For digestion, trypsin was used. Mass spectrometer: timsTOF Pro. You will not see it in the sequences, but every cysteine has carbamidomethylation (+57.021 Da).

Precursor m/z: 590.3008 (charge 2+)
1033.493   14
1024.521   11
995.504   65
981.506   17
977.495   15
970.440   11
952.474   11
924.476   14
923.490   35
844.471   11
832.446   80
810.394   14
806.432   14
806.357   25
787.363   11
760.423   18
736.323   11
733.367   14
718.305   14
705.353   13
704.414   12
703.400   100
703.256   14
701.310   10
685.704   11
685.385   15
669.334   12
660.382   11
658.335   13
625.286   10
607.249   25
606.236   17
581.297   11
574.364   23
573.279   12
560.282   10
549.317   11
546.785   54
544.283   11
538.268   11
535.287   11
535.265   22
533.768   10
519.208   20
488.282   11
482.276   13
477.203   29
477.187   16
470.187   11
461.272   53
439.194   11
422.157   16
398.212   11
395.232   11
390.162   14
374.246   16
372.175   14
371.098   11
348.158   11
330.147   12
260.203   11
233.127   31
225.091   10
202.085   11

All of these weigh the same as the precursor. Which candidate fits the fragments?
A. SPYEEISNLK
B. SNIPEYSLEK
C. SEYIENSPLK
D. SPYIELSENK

A fits best. Series b and y, matched ions: 12 for A, 3 for B, 3 for C and 5 for D.

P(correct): 0.99
Peaks accounted for:
202.085  int. SN
260.203  y2
330.147  b3-H2O
348.158  b3
374.246  y3
422.157  int. YEE
461.272  y4
477.203  b4
519.208  int. PYEE
538.268  y9-NH3++
546.785  y9++
574.364  y5
581.297  precursor-H2O++
606.236  b5
685.385  y6-H2O
701.310  b6-H2O
703.400  y6
806.357  b7
832.446  y7
977.495  y8-H2O
995.504  y8
1033.493  b9